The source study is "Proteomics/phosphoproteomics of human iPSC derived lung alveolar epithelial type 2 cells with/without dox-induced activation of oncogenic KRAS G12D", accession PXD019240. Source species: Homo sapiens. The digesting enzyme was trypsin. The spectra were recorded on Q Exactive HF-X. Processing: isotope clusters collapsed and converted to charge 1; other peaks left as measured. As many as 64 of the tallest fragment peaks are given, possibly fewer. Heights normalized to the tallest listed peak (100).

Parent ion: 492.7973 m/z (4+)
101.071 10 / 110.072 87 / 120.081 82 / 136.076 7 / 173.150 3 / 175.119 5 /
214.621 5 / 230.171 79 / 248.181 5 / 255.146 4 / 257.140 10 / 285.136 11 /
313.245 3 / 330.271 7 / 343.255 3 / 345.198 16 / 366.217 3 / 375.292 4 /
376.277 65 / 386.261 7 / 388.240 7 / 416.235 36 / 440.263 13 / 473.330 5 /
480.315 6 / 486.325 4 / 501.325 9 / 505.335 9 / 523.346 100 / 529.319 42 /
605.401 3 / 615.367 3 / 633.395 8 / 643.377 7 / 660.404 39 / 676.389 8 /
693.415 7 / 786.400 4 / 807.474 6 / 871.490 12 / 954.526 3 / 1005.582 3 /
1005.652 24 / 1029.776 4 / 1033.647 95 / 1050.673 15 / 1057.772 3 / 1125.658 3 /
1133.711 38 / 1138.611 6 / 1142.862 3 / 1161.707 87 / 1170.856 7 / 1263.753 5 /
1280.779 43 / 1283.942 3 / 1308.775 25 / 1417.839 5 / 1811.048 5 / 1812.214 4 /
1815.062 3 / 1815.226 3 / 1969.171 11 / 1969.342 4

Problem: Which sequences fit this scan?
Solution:
1. (tmt)-DAIFK(tmt)QFHFK(tmt) | confident, 99%

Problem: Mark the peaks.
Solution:
immonium Q	101.07
immonium H	110.07
immonium F	120.08
cleaved tag	230.17
int FH-CO	257.14
int FH	285.14
b1	345.20
y1	376.28
a2	388.24
b2	416.24
int K(tmt)Q	486.33
a3	501.33
y2-H2O	505.34
y2	523.35
b3	529.32
int FK(tmt)Q	633.40
y3-NH3	643.38
y3	660.40
b4	676.39
y4	807.47
a5	1005.65
b5	1033.65
a6	1133.71
b6	1161.71
a7	1280.78
b7	1308.78

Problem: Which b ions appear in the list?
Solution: b1, b2, b3, b4, b5, b6 and b7.

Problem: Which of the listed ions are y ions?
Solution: y1, y2, y3 and y4.

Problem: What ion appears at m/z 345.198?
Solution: mz=345.198; ion=b1; description=the first residue (D), charge 1+